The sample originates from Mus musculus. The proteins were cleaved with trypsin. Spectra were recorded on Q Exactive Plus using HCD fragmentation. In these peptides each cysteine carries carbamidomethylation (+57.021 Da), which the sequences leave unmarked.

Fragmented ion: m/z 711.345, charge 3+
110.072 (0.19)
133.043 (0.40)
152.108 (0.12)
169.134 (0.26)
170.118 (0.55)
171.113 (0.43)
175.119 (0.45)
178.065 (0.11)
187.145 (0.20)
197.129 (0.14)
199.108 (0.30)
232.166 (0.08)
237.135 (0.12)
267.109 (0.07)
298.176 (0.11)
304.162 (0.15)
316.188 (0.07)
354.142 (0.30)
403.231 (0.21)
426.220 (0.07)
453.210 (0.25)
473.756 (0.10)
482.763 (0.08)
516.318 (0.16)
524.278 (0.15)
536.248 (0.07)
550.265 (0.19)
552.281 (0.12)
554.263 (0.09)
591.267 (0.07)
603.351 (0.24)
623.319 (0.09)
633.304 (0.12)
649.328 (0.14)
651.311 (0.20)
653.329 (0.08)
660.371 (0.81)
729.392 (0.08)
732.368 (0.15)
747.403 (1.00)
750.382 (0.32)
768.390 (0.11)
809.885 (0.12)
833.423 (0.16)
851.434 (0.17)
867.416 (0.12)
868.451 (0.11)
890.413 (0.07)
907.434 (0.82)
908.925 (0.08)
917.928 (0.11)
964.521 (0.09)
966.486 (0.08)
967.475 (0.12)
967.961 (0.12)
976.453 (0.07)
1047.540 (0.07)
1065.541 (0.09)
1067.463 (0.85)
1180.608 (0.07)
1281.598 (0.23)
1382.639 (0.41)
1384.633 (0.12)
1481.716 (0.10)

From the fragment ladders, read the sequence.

The precursor's neutral mass is 2131.013 Da, given m/z 711.345 and charge 3+.

Take water plus a proton (19.018) as the start and read the y series from the C-terminus:
y1 175.119: +156.101 = R
y2 304.162: +129.043 = E
y3 403.231: +99.069 = V
y4 516.318: +113.087 = L/I
y5 603.351: +87.033 = S
y6 660.371: +57.020 = G
y7 747.403: +87.032 = S
y8 907.434: +160.031 = C(+57.02)
y9 1067.463: +160.029 = C(+57.02)
y ion 1281.598: +214.135 = perhaps L/I + T (order unknown)
y ion 1382.639: +101.041 = T
y ion 1481.716: +99.077 = V
Gap between the last y ion and the whole peptide (MH+): 650.30 = an unresolved gap

b ions in order from the N-terminus, measured from a proton (1.007):
b2 199.108: +198.101 = perhaps P + T (order unknown)
b3 298.176: +99.068 = V
b ion 651.311: +353.135 = an unresolved gap
b ion 750.382: +99.071 = V
b ion 851.434: +101.052 = T

Result: <gap 198.101>V<gap 353.135>VT<gap 214.135>CCSGSLVER, incomplete where a mass is shown. Any L could be I.

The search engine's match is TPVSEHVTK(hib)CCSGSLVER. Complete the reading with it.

198.101 Da is TP, whose residues add up to 198.100.
353.135 Da is SEH, whose residues add up to 353.134.
214.135 Da is K(hib), whose residues add up to 214.132.
The whole peptide comes to 2131.004 Da, against 2131.013 measured.

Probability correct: 90%
Ions assigned: Imm-H 110.072; Imm-C(cam) 133.043; int PV-CO 169.134; a2 171.113; y1 175.119; int PV 197.129; b2 199.108; int HV 237.135; int EH 267.109; b3 298.176; y2 304.162; int TK(hib) 316.188; int SEH 354.142; y3 403.231; b8++ 426.220; int VSEH 453.210; y4 516.318; b9-H2O++ 524.278; int PVSEH 550.265; y5 603.351; a6 623.319; b6-H2O 633.304; b6 651.311; y6 660.371; y7-H2O 729.392; b7-H2O 732.368; y7 747.403; b7 750.382; y13++ 809.885; b8-H2O 833.423; b8 851.434; y8-NH3 890.413; y8 907.434; y15-H2O++ 908.925; y15++ 917.928; b9-H2O 1047.540; y9 1067.463; y10 1281.598; y11 1382.639; y12 1481.716